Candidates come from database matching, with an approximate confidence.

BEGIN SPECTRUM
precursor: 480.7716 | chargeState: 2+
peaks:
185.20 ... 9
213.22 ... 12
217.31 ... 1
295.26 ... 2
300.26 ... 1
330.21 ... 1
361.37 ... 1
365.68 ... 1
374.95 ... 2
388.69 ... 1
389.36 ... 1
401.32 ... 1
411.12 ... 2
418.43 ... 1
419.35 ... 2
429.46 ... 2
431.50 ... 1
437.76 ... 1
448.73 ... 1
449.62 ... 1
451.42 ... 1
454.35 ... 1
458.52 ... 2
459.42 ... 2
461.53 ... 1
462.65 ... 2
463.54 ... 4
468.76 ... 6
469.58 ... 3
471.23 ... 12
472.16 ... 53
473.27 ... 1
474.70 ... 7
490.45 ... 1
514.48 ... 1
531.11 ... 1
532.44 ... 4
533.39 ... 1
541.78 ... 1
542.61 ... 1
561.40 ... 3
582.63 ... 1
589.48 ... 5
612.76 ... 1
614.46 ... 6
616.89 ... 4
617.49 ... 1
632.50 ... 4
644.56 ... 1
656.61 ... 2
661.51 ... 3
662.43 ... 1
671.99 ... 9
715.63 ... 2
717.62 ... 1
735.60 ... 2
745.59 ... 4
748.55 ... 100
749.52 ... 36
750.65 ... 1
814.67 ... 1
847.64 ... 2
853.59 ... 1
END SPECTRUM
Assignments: 419.35: y4 | 532.44: y5 +L | 661.51: y6 +E | 748.55: y7 +S | 374.95: y7++ | 213.22: b2 +LV | 185.20: a2 | 472.16: precursor-H2O++ | 533.39: y5 isotope | 662.43: y6 isotope | 749.52: y7 isotope
Interpretation: LVSELNSAK
ID confidence: 99%
Mods: none
Error: -0.1 ppm
Explained intensity: 65%
Cleavages seen: 4 of 8
Neutral mass: 959.529 Da
Order not fixed by the main ion series: L1-V2, N6-K9

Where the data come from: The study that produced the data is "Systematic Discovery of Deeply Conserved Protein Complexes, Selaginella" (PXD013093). Biological source: Selaginella moellendorffii. The protease here was trypsin. Instrument used: Orbitrap Fusion Lumos. Fragment m/z values are accurate only to about 0.5.